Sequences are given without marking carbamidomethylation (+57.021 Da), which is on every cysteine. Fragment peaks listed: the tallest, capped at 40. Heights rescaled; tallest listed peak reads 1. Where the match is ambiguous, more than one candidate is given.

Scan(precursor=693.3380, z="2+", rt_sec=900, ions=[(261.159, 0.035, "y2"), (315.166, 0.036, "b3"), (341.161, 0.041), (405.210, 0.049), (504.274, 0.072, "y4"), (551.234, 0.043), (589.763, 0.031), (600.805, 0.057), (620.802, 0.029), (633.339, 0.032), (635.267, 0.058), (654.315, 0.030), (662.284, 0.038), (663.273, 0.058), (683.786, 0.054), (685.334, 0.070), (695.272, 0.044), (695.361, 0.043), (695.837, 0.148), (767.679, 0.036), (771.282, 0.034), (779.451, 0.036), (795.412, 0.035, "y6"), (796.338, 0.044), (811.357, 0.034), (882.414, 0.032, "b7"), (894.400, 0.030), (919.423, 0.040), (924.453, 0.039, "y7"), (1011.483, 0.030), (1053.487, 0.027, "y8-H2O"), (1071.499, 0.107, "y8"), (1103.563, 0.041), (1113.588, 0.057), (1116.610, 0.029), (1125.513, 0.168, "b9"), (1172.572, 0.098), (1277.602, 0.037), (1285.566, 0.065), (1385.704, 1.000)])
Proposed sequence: NSLFEYQKN[+0.9840]NK - 0.85
Modifications: deamidation on N9
Molecular formula: C61H92N16O21
Explained intensity: 18%
Cleavages seen: 5 of 10
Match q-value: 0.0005
Taxon: Homo sapiens
Measured neutral mass: 1384.661 Da

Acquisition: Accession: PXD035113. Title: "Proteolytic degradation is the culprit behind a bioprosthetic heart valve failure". Source organism: Homo sapiens. Digestion of the proteins employed trypsin. Analysis was carried out on maXis.